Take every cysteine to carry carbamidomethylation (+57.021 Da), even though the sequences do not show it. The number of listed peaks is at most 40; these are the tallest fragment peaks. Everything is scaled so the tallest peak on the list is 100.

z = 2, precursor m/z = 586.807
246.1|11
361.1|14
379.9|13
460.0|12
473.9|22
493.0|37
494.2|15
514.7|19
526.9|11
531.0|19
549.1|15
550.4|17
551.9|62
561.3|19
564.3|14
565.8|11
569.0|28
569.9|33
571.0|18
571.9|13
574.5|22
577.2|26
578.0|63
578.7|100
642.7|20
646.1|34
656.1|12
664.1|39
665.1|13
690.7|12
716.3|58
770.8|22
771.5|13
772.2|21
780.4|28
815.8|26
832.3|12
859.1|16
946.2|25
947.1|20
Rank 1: LINWDAVN[Deamidated]AR, 0.98
PTMs: deamidation on N8; Monoisotopic mass: 1171.5986 Da; Intensity explained: 33%; Bonds covered: 7 of 9; Measured neutral mass: 1171.599 Da
Interpreted peaks:
246.1|11 "y2"
361.1|14 "y3"
379.9|13 "?"
460.0|12 "y4"
473.9|22 "y8 2+"
493.0|37 "?"
494.2|15 "?"
514.7|19 "?"
526.9|11 "b4"
531.0|19 "y5"
549.1|15 "?"
550.4|17 "?"
551.9|62 "?"
561.3|19 "?"
564.3|14 "?"
565.8|11 "?"
569.0|28 "?"
569.9|33 "?"
571.0|18 "?"
571.9|13 "?"
574.5|22 "?"
577.2|26 "?"
578.0|63 "prec-H2O 2+"
578.7|100 "prec-NH3 2+"
642.7|20 "?"
646.1|34 "y6"
656.1|12 "?"
664.1|39 "?"
665.1|13 "?"
690.7|12 "?"
716.3|58 "?"
770.8|22 "?"
771.5|13 "?"
772.2|21 "?"
780.4|28 "?"
815.8|26 "?"
832.3|12 "y7"
859.1|16 "?"
946.2|25 "y8"
947.1|20 "?"

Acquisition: Digest: trypsin. The fragmentation method was CID. Fragment m/z values are accurate only to about 0.5.